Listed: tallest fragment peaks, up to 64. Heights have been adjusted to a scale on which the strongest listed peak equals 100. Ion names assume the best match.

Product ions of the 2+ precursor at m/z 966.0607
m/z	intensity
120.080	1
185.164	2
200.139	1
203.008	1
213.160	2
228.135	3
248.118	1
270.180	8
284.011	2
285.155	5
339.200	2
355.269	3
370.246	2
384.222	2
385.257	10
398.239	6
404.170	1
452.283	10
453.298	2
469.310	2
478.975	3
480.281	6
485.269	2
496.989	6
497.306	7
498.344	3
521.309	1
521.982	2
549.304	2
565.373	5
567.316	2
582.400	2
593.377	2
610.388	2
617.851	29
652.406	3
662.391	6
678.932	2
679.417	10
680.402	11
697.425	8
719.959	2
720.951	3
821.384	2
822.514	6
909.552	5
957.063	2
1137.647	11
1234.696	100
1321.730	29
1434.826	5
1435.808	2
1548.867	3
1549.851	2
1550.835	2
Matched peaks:
m/z 385.257: y3+ +PLR
m/z 498.344: y4+ +L
m/z 822.514: y7+ +PVQ
m/z 909.552: y8+ +S
m/z 1137.647: y10+ +PM
m/z 1234.696: y11+ +P
m/z 617.851: y11++
m/z 1321.730: y12+ +S
m/z 1434.826: y13+ +L
m/z 1548.867: y14+ +N
m/z 213.160: b2+ +LV
m/z 270.180: b3+ +G
m/z 497.306: b5+ +LN
m/z 610.388: b6+ +L
m/z 697.425: b7+ +S
m/z 480.281: b5-NH3+
m/z 593.377: b6-NH3+
m/z 679.417: b7-H2O+
m/z 680.402: b7-NH3+
m/z 185.164: a2+
m/z 469.310: a5+
m/z 582.400: a6+
m/z 957.063: p-H2O++
m/z 200.139: internal LN-CO
m/z 228.135: internal LN
m/z 285.155: internal GLN
m/z 339.200: internal QLP
m/z 384.222: internal VGLN
m/z 398.239: internal GLNL
m/z 452.283: internal QLPL
Possible identities:
1. LVGLNLSPPMSPVQLPLR [almost certain]
Calculated monoisotopic mass: 1930.1074 Da
Intensity explained: 83%
Bonds covered: 11 of 17
Protein match: Spindle and centriole-associated protein 1 (SPICE1, Q8N0Z3)
Species: Homo sapiens

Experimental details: The biological source of the sample is Homo sapiens. Proteolysis: trypsin. Which fragmentation method? HCD.